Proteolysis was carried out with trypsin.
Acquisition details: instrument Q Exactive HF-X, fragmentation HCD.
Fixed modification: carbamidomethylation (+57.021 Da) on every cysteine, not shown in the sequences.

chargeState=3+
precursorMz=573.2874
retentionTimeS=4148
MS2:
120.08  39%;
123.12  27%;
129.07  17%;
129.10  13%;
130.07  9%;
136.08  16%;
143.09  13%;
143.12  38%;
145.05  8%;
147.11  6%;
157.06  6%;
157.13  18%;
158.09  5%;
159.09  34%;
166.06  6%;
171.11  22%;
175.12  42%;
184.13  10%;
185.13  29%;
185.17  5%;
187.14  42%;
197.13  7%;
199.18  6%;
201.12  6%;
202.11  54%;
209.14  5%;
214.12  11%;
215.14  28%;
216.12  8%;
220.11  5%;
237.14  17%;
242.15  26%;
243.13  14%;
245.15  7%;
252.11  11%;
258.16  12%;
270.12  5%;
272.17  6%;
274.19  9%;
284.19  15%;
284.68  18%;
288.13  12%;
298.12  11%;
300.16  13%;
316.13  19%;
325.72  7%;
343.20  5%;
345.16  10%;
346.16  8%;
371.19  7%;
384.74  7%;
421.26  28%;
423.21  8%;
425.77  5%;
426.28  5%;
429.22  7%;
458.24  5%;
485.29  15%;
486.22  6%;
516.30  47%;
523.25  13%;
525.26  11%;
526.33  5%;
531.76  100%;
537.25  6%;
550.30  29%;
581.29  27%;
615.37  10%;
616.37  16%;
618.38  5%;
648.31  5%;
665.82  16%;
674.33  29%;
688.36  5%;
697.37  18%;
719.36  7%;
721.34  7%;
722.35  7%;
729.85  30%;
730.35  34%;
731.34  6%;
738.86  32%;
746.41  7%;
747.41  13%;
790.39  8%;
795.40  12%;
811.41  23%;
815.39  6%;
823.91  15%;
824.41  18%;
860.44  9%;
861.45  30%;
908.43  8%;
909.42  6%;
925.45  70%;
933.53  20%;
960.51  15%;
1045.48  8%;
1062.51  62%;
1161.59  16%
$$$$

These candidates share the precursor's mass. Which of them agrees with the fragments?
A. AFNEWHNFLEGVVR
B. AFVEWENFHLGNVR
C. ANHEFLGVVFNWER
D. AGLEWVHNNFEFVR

Option D. b and y ion matches: 4 for A, 4 for B, 2 for C and 18 for D.

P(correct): 99%
Fragment assignments: 120.08 [imm F]; 129.07 [b2]; 143.12 [GL-CO internal]; 158.09 [y1-NH3]; 159.09 [imm W]; 171.11 [GL internal]; 175.12 [y1]; 209.14 [VH-CO internal]; 237.14 [VH internal]; 242.15 [b3]; 252.11 [HN internal]; 274.19 [y2]; 288.13 [EW-CO internal]; 298.12 [EW-H2O internal]; 300.16 [GLE internal]; 316.13 [EW internal]; 343.20 [a4]; 371.19 [b4]; 421.26 [y3]; 423.21 [WVH internal]; 429.22 [LEW internal]; 523.25 [y8-NH3++]; 531.76 [y8++]; 550.30 [y4]; 581.29 [y9++]; 665.82 [y10-NH3++]; 674.33 [y10++]; 697.37 [y5]; 729.85 [y11-H2O++]; 730.35 [y11-NH3++]; 738.86 [y11++]; 795.40 [y12++]; 811.41 [y6]; 815.39 [y13-NH3++]; 823.91 [y13++]; 824.41 [y13++ M+1]; 908.43 [y7-NH3]; 925.45 [y7]; 1045.48 [y8-NH3]; 1062.51 [y8]; 1161.59 [y9]